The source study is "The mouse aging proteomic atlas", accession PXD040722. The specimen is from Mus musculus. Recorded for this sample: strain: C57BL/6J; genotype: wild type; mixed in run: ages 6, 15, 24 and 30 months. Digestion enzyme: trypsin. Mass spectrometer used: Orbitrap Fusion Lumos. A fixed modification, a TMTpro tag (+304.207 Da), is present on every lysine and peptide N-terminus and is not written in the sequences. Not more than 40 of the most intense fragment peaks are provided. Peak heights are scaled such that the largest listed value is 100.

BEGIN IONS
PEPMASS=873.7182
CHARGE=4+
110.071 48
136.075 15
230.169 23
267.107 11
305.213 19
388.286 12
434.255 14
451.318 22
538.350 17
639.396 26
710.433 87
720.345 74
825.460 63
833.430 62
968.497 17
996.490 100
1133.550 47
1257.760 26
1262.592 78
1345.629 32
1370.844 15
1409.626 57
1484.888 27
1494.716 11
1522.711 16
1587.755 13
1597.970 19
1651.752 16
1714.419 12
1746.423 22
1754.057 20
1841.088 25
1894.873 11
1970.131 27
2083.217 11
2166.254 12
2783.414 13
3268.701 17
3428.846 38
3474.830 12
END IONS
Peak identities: 110.071 = Imm-H; 136.075 = Imm-Y; 267.107 = internal HE; 305.213 = tag ion; 434.255 = b1; 451.318 = y1; 538.350 = y2; 639.396 = y3; 710.433 = y4; 720.345 = b4; 825.460 = y5; 833.430 = b5; 968.497 = a6; 996.490 = b6; 1133.550 = b7; 1257.760 = y6; 1262.592 = b8; 1345.629 = b9-CH4SO; 1370.844 = y7; 1409.626 = b9; 1484.888 = y8; 1494.716 = a10; 1522.711 = b10; 1587.755 = b11-CH4SO; 1597.970 = y9; 1651.752 = b11; 1746.423 = parent++; 1754.057 = y11; 1841.088 = y12; 1894.873 = b14; 1970.131 = y13; 2083.217 = y14; 2166.254 = y15-CH4SO
Top hit: EGNDLYHEM[Oxidation]IESGVINLKDATSK
Confidence in the match: 99%
Precursor mass error: +0.0 ppm | Protein match: ATP synthase F(1) complex catalytic subunit beta, mitochondrial (Atp5f1b, P56480) | Position in protein: 242-264 | Organism: Mus musculus | Measured neutral mass: 3490.844 Da | Order not fixed by the main ion series: G2-D4, G13-V14